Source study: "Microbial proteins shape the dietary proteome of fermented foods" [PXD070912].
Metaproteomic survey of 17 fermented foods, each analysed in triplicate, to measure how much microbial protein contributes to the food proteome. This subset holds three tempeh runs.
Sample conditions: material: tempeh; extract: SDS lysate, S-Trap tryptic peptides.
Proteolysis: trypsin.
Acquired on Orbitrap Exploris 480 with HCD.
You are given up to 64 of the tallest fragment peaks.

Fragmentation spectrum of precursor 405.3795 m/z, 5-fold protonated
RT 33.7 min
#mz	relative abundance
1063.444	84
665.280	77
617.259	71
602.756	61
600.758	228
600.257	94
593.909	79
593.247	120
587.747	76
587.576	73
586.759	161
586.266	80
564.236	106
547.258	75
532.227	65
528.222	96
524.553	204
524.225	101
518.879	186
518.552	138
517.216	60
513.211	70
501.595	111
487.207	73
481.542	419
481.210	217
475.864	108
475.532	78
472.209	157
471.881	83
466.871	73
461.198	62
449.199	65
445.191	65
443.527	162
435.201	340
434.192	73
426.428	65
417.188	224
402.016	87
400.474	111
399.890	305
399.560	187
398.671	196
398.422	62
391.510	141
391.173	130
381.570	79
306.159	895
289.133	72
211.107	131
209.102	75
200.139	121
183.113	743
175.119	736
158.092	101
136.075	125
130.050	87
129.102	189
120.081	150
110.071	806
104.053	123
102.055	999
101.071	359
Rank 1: QVEAHHFC(cam)AHQNEEMR
How sure: 90%
Other possibilities: -
Mods: carbamidomethylation on C8
Chemical formula: C83H123N29O27S2
Precursor error: +1.3 ppm
Intensity explained: 53%
Bond coverage: 7 of 15
Measured neutral mass: 2021.861 Da
Peak identities: 101.071 -> a1+; 102.055 -> imm(E); 104.053 -> imm(M); 110.071 -> imm(H); 120.081 -> imm(F); 158.092 -> y1-NH3+; 175.119 -> y1+; 200.139 -> a2+; 209.102 -> y3-H2O++; 211.107 -> b2-NH3+; 289.133 -> y2-NH3+; 306.159 -> y2+; 417.188 -> y3-H2O+; 435.201 -> y3+; 449.199 -> b11+++; 472.209 -> y7++; 487.207 -> b12+++; 532.227 -> b9-NH3++; 547.258 -> b5-H2O+; 564.236 -> y4+; 587.747 -> y9++; 600.257 -> b10-H2O++; 600.758 -> b10-NH3++; 1063.444 -> b9-NH3+